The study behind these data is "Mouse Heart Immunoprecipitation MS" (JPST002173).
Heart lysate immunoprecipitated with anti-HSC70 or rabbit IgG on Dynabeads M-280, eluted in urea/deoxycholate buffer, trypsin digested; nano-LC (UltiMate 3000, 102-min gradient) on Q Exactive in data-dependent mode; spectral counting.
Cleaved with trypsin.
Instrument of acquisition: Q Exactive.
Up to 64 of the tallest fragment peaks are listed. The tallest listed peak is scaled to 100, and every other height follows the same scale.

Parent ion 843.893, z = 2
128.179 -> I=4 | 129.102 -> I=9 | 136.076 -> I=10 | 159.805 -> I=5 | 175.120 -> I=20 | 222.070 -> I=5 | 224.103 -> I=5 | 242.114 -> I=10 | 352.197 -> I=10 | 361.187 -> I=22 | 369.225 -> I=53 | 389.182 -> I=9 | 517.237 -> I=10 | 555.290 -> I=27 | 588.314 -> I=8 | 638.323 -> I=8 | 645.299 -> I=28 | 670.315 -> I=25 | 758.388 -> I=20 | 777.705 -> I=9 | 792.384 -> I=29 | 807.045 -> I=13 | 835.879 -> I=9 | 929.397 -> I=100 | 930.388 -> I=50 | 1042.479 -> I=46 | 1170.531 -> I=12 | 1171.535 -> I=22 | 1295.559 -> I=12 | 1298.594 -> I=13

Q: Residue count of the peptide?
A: Residues: 16.

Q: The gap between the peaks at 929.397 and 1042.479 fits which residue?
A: Here the gap is 113.082, a match for leucine or isoleucine (L/I) with its residue mass of 113.084.

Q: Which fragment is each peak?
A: 929.397 (y9) | 369.225 (y3) | 930.388 (y9 M+1) | 1042.479 (y10) | 645.299 (b6) | 555.290 (y5) | 670.315 (y6) | 361.187 (a4) | 175.120 (y1) | 758.388 (b7) | 1298.594 (y12) | 1170.531 (y11) | 352.197 (y3-NH3) | 517.237 (b5) | 242.114 (b3) | 389.182 (b4) | 224.103 (b3-H2O)

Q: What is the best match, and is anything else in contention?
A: PSGFQQIGSDDGEPPR (prob. 0.99)

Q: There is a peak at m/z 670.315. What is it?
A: m/z 670.315, ion y6, the last 6 residues (DGEPPR), charge 1+.

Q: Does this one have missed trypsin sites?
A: No site was missed.